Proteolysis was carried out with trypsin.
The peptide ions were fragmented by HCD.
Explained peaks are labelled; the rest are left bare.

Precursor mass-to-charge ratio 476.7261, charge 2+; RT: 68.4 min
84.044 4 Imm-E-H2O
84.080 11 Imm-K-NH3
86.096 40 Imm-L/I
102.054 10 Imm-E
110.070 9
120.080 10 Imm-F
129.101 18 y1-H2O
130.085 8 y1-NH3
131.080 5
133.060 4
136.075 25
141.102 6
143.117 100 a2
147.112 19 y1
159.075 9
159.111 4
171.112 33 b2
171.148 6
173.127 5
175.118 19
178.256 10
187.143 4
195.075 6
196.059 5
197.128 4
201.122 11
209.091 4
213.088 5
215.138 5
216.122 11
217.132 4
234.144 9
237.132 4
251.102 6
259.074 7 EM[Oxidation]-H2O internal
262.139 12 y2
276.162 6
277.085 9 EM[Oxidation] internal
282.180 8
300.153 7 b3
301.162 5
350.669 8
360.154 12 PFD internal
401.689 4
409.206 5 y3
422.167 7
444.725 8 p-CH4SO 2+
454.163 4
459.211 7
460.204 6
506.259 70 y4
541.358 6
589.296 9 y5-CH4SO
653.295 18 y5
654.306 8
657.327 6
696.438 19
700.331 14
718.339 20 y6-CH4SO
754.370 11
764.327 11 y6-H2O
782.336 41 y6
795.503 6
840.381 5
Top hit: GLEM[Oxidation]PFDK
Certainty: 99%
Modifications: oxidation on M4; Formula: C42H65N9O14S; Calculated mass: 951.4372 Da; Precursor error: +0.5 ppm; Bond coverage: 6 of 7; Order taken from the database: G1-L2